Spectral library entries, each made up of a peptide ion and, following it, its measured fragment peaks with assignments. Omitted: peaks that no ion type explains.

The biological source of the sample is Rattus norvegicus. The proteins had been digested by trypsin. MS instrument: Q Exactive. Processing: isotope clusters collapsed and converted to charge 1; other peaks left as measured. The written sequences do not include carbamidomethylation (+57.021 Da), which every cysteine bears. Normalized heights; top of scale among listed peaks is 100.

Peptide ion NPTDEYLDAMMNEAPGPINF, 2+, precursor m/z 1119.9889
155.081:10 "internal PG", 169.097:4 "internal AP", 183.149:18 "internal PI-CO", 211.144:5 "internal PI", 212.103:6 "b2", 252.134:9 "internal PGP", 263.102:7 "y2-NH3", 268.164:4 "internal GPI"
280.129:11 "y2", 296.121:4 "b3-NH3", 298.139:5 "internal EAP", 325.187:8 "internal PIN", 365.218:26 "internal PGPI", 382.208:4 "internal GPIN", 428.178:4 "b4", 443.178:9 "internal PTDE"
479.261:12 "internal PGPIN", 490.265:16 "y4", 540.193:5 "b5-NH3", 547.288:6 "y5", 557.218:7 "b5", 606.241:8 "internal PTDEY", 627.315:7 "y6-NH3", 644.339:100 "y6"
703.254:3 "b6-NH3", 715.377:12 "y7", 719.322:5 "internal PTDEYL", 720.278:8 "b6", 816.339:6 "b7-NH3", 833.366:3 "b7", 930.389:4 "b8-H2O", 948.388:7 "b8"
1001.411:7 "b9-H2O", 1019.428:10 "b9", 1132.460:5 "b10-H2O", 1150.471:6 "b10", 1941.848:9 "b18-H2O"
Posterior probability: 99%

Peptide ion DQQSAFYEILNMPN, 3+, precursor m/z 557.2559
120.081:34 "F immonium", 133.061:22 "y1", 136.076:56 "Y immonium", 199.180:6 "internal IL-CO", 200.138:2 "internal LN-CO", 213.086:15 "y2-NH3", 215.139:5 "internal EI-CO", 227.066:5 "b2-NH3"
227.175:6 "internal IL", 228.134:15 "internal LN", 230.113:100 "y2", 243.134:3 "internal EI", 244.092:13 "b2", 246.089:2 "internal NM", 257.124:6 "internal QQ", 293.113:10 "internal YE"
311.138:4 "internal FY", 341.217:11 "internal ILN", 354.142:4 "b3-H2O", 355.124:6 "b3-NH3", 361.152:11 "y3", 372.153:9 "b3", 440.178:4 "internal FYE", 441.173:7 "b4-H2O"
459.183:3 "b4", 512.210:11 "b5-H2O", 513.198:3 "b5-NH3", 530.219:5 "b5", 659.275:5 "b6-H2O", 677.287:8 "b6", 822.336:2 "b7-H2O", 969.394:4 "b8"
Posterior probability: 99%